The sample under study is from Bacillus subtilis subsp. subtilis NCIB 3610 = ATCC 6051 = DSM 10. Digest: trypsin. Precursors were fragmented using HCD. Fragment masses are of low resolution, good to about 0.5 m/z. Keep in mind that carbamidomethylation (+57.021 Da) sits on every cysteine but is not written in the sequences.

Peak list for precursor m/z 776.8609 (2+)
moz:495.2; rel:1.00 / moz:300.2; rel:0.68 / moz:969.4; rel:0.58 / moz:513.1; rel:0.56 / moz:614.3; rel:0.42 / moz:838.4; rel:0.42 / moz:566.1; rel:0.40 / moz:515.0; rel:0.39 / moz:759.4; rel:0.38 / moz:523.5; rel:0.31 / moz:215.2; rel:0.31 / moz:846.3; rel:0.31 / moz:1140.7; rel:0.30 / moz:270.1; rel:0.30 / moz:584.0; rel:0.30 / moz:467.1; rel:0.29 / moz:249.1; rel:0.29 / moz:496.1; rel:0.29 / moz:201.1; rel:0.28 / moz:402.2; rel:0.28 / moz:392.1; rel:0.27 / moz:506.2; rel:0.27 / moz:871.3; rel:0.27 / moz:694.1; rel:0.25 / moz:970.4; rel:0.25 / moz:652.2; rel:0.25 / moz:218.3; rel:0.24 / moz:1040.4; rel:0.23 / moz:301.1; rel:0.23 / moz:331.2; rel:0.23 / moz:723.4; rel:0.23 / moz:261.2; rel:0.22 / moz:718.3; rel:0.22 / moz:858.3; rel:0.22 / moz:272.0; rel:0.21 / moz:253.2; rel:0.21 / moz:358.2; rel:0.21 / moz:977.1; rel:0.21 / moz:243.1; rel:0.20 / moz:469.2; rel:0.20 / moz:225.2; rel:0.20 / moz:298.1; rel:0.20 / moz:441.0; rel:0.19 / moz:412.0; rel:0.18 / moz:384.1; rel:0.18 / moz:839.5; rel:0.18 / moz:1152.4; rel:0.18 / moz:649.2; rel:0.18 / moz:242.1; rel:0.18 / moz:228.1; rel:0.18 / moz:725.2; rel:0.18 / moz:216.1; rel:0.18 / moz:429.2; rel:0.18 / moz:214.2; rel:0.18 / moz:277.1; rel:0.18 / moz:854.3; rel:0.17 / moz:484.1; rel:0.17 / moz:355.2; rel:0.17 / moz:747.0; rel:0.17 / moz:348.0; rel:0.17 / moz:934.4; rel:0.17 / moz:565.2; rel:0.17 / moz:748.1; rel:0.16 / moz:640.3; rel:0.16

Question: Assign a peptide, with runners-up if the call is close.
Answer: (pyro)-QWNTAMDASYAIAK (confidence 0.99)

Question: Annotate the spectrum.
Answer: y2 (218.3); a2 (270.1); b2 (298.1); y3 (331.2); a3 or y4-H2O (384.1); y4 (402.2); b3 (412.0); b4-H2O (495.2); b4 (513.1); y5 (565.2); b5-H2O (566.1); b5 (584.0); y6 (652.2); y7 (723.4); y8 (838.4); y8 isotope (839.5); y9 (969.4); y9 isotope (970.4); y10 (1040.4)

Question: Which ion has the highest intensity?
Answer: For m/z 495.2, the assignment is b4-H2O: the first 4 residues (QWNT), charge 1+ after loss of water.